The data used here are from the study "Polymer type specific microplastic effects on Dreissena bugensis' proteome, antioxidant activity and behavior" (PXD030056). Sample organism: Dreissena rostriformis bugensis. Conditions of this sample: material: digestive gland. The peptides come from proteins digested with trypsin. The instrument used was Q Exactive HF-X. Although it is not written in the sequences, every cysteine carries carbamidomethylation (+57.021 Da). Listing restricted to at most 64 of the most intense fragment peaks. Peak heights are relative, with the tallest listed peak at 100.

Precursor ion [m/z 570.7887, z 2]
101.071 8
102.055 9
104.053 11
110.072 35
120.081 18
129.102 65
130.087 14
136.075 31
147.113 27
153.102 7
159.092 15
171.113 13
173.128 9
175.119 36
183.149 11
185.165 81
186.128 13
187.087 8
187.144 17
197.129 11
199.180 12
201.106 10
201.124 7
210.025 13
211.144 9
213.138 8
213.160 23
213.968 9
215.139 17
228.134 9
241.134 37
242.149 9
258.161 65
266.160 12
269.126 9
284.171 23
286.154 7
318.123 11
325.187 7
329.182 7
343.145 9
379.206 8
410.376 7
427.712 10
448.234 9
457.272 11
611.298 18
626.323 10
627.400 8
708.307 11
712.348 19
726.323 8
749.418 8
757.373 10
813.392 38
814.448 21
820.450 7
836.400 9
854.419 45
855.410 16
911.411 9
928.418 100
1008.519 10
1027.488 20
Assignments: 175.119: y1 +R | 448.234: y3 +IC | 611.298: y4 +Y | 712.348: y5 +T | 813.392: y6 +T | 928.418: y7 +D | 1027.488: y8 +V | 213.160: b2 +IV | 318.123: y2-NH3 | 185.165: a2 | 136.075: imm Y
Best hit: IVDTTYICR (0.99)
Elemental formula: C49H81N13O16S; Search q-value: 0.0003; Protein: Peptidase M3A/M3B catalytic domain-containing protein (DPMN_025222, A0A9D4LSW9); Protein positions: 436-444; Neutral mass: 1139.563 Da